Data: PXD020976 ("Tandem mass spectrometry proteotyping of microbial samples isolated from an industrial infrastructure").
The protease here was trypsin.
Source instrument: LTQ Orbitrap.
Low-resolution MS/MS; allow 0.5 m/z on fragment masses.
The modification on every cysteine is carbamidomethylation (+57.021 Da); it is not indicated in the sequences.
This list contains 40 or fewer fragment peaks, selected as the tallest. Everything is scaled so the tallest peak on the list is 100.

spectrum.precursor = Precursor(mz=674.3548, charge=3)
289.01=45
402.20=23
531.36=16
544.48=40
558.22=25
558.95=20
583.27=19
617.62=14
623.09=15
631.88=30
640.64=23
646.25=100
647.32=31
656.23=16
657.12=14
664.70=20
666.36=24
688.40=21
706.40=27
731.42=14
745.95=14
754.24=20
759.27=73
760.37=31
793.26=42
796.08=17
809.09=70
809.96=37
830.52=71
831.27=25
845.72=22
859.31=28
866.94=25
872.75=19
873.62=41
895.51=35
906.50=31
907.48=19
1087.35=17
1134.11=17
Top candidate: IYKPWLDQAFIDELGGR
Posterior probability: 0.99
Could also be: none in contention
Mods: none
Precursor neutral mass: 2020.043 Da
Residues whose order the peaks leave open: I1-Y2, P4-A9, G16-R17
Peak identities: 289.01 (y3) | 402.20 (y4) | 531.36 (y5) | 558.22 (b9^2+) | 631.88 (b10^2+) | 646.25 (y6) | 647.32 (y6 isotope) | 688.40 (b5 or b11^2+) | 745.95 (b12^2+) | 759.27 (y7) | 809.09 (y14^2+) | 866.94 (b14^2+) | 872.75 (y15^2+) | 895.51 (b15^2+) | 906.50 (y8) | 907.48 (y8 isotope)